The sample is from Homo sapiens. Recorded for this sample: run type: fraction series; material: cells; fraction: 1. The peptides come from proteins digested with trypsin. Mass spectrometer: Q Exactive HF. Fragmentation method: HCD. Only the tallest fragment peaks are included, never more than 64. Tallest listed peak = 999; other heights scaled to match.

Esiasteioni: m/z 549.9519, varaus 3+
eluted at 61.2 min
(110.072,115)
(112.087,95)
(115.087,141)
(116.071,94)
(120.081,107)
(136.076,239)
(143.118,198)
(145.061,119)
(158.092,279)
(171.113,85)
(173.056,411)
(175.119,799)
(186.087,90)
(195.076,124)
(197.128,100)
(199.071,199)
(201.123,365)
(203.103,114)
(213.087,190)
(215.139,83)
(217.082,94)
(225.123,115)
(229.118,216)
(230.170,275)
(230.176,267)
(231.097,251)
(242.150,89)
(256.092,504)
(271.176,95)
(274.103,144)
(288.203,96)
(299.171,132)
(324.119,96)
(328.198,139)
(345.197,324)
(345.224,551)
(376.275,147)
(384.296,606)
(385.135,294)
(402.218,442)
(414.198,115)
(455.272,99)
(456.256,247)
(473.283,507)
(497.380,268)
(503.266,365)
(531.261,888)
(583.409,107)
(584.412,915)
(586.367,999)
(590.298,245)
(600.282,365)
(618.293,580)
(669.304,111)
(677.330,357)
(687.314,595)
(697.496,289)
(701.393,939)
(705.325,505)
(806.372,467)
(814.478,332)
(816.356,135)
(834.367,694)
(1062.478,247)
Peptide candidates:
1. [TMT6plex]-N[Deamidated]GESSELDLQGIR: 0.99
Molecular formula: C65[13C]4H115N18[15N]O27; Error: +1.5 ppm; Bonds covered: 12 of 12
Assignments:
- 112.087: immonium R-NH3
- 143.118: GI-CO internal
- 158.092: y1-NH3
- 171.113: GI internal
- 175.119: y1
- 186.087: QG internal
- 199.071: ES-H2O internal
- 201.123: LD-CO internal
- 217.082: ES internal
- 229.118: LD internal
- 230.170: cleaved tag
- 242.150: LQ internal
- 256.092: GES-H2O internal
- 271.176: y2-NH3
- 274.103: GES internal
- 288.203: y2
- 299.171: LQG internal
- 328.198: y3-NH3
- 345.197: b1
- 345.224: y3
- 402.218: b2
- 414.198: DLQG internal
- 455.272: y4-H2O
- 456.256: y4-NH3
- 473.283: y4
- 503.266: a3
- 531.261: b3
- 586.367: y5
- 590.298: a4
- 600.282: b4-H2O
- 618.293: b4
- 677.330: a5
- 687.314: b5-H2O
- 701.393: y6
- 705.325: b5
- 806.372: a6
- 814.478: y7
- 816.356: b6-H2O
- 834.367: b6
- 1062.478: b8